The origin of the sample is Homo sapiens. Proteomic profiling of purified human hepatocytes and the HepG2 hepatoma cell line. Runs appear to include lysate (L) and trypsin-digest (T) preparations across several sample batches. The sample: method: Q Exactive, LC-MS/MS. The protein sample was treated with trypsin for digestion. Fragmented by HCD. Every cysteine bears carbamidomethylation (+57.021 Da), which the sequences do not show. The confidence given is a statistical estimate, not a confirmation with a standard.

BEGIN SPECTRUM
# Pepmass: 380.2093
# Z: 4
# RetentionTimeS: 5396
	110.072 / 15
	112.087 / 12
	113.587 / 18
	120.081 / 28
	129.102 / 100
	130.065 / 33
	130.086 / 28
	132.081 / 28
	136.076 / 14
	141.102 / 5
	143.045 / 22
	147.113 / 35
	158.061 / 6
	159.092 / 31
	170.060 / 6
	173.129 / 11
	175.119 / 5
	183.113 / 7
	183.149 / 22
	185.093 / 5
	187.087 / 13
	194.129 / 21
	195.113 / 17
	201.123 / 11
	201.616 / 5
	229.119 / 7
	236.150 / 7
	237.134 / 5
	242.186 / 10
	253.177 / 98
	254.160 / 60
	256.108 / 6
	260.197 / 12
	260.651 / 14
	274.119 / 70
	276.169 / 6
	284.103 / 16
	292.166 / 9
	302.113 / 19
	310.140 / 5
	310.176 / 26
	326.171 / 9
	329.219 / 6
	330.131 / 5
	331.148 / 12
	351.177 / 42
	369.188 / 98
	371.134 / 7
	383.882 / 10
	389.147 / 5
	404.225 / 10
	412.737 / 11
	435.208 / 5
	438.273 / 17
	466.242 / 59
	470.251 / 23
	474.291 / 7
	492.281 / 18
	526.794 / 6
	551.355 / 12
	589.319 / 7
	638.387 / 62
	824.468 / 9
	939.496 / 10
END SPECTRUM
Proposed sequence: RPDPIDWSLKYK (prob. 99%)
Formula: C71H108N18O19; Monoisotopic mass: 1516.8038 Da; Explained intensity: 67%; Bond coverage: 10 of 11; Species: Homo sapiens; Order not shown by the fragments: R1-P2
Fragment assignments: 112.087 (imm. R-NH3), 129.102 (y1-H2O), 130.086 (y1-NH3), 136.076 (imm. Y), 147.113 (y1), 159.092 (imm. W), 173.129 (internal SL-CO), 183.113 (internal SL-H2O), 201.123 (internal SL), 229.119 (internal ID), 236.150 (b2-H2O), 237.134 (b2-NH3), 242.186 (internal LK), 254.160 (b2), 256.108 (internal WS-H2O), 274.119 (internal WS), 292.166 (y2-H2O), 302.113 (internal DW), 310.140 (internal PDP), 310.176 (y2), 326.171 (internal DPI), 329.219 (internal SLK), 351.177 (b3-H2O), 369.188 (b3), 371.134 (internal DWS-H2O), 383.882 (y9+++), 389.147 (internal DWS), 404.225 (y6-NH3++), 412.737 (y6++), 438.273 (y3), 466.242 (b4), 470.251 (y7++), 492.281 (internal SLKY), 526.794 (y8++), 551.355 (y4), 638.387 (y5), 824.468 (y6), 939.496 (y7)